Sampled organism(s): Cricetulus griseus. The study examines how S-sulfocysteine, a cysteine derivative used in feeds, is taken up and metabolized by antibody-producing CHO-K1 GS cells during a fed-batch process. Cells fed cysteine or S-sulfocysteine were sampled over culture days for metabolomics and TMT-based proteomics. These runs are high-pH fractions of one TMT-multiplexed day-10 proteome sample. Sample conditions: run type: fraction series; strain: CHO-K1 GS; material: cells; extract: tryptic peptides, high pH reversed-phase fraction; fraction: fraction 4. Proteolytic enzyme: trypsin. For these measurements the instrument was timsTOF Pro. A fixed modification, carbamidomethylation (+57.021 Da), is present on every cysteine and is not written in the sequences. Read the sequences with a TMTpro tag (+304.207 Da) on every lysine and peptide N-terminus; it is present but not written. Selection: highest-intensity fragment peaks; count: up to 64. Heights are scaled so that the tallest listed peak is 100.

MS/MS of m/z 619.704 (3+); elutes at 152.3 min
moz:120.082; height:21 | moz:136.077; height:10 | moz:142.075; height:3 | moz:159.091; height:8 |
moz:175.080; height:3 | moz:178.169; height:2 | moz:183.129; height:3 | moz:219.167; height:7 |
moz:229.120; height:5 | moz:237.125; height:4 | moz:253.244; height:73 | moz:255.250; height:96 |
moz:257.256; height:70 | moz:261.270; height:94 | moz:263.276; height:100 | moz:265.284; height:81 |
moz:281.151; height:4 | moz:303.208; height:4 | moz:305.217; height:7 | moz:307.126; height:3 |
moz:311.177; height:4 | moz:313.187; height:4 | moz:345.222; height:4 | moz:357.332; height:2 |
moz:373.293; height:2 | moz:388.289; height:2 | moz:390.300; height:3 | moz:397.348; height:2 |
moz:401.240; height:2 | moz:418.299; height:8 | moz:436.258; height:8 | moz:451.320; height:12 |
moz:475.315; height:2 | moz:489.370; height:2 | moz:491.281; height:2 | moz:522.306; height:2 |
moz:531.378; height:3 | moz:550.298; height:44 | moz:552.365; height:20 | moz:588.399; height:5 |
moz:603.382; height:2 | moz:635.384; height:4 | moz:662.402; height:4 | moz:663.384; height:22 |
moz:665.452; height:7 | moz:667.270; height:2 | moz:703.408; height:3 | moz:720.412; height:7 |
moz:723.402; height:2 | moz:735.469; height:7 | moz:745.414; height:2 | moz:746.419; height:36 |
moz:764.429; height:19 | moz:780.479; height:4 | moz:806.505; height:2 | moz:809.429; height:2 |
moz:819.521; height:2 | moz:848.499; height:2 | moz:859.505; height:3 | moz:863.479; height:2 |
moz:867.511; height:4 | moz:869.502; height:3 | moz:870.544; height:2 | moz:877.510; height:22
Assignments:
305.217 → cleaved tag
436.258 → b1
451.320 → y1
522.306 → a2
550.298 → b2
552.365 → y2
635.384 → a3
663.384 → b3
665.452 → y3
746.419 → b4-H2O
764.429 → b4
780.479 → y4
859.505 → b5-H2O
867.511 → y5
877.510 → b5
Possible sequences:
1) MNITLLSDLTK (0.99)
Modifications: only the fixed ones | Elemental formula: C70[13C]14H147N15[15N]4O24S | Calculated mass: 1856.0938 Da | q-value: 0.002 | Organism: Cricetulus griseus | Cleavage: one end was not made by the enzyme